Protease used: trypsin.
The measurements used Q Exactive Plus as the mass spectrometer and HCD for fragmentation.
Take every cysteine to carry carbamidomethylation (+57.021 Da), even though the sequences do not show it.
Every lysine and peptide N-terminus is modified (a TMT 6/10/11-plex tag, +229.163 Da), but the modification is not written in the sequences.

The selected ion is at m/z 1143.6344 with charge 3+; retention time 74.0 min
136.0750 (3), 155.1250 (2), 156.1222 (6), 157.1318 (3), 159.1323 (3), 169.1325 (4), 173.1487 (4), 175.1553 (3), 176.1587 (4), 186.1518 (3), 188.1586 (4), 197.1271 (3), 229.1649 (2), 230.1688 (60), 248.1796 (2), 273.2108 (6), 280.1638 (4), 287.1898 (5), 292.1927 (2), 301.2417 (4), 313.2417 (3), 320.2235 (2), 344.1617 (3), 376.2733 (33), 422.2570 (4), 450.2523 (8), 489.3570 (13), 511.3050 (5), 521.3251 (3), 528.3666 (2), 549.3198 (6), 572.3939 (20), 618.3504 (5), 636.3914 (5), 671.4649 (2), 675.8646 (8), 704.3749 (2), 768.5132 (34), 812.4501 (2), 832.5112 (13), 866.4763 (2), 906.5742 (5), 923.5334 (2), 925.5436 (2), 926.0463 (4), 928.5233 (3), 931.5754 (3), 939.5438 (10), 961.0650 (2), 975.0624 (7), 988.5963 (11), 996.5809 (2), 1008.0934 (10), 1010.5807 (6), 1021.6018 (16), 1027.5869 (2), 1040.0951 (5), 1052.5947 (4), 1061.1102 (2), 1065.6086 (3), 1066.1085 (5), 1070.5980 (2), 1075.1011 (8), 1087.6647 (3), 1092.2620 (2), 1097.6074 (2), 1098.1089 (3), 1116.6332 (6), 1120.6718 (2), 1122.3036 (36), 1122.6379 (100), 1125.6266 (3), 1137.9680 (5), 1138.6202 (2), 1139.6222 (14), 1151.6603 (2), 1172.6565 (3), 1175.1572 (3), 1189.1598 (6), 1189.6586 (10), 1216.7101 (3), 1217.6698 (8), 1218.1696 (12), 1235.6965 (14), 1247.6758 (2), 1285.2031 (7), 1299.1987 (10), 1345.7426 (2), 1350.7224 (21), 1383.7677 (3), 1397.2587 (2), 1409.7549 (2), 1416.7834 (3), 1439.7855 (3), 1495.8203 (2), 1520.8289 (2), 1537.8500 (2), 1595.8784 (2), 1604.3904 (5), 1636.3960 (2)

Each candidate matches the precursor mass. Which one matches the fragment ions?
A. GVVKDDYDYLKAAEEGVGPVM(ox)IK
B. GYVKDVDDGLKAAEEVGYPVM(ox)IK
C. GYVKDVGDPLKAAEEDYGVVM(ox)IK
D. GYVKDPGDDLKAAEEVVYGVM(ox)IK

Best fit: B
b and y ion matches: 14 for A, 31 for B, 12 for C and 11 for D.

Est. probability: 99%
Annotation: 376.2733 y1 | 489.3570 y2 | 636.3914 y3 | 832.5112 y5 | 1052.5947 y7 | 1151.6603 y8 | 1409.7549 y10 | 1040.0951 y15 2+ | 1097.6074 y16 2+ | 287.1898 b1 | 450.2523 b2 | 549.3198 b3 | 906.5742 b4 | 1021.6018 b5 | 511.3050 b5 2+ | 1120.6718 b6 | 1235.6965 b7 | 618.3504 b7 2+ | 1350.7224 b8 | 675.8646 b8 2+ | 704.3749 b9 2+ | 1520.8289 b10 | 939.5438 b11 2+ | 975.0624 b12 2+ | 1010.5807 b13 2+ | 1075.1011 b14 2+ | 1139.6222 b15 2+ | 1189.1598 b16 2+ | 1217.6698 b17 2+ | 1299.1987 b18 2+ | 1397.2587 b20 2+ | 572.3939 y3-CH4SO | 671.4649 y4-CH4SO | 768.5132 y5-CH4SO | 931.5754 y6-CH4SO | 988.5963 y7-CH4SO | 1087.6647 y8-CH4SO | 1216.7101 y9-CH4SO | 1345.7426 y10-CH4SO | 1416.7834 y11-CH4SO | 1008.0934 y15-CH4SO 2+ | 1065.6086 y16-CH4SO 2+ | 422.2570 a2 | 521.3251 a3 | 1122.3036 precursor-CH4SO 3+ | 1137.9680 precursor-NH3 3+ | 344.1617 int PVM(ox) | 528.3666 int GLK | 136.0750 immonium Y | 230.1688 intact tag | 1066.1085 y16-CH4SO 2+ isotope | 1098.1089 y16 2+ isotope | 1122.6379 precursor-CH4SO 3+ isotope | 1189.6586 b16 2+ isotope | 1218.1696 b17 2+ isotope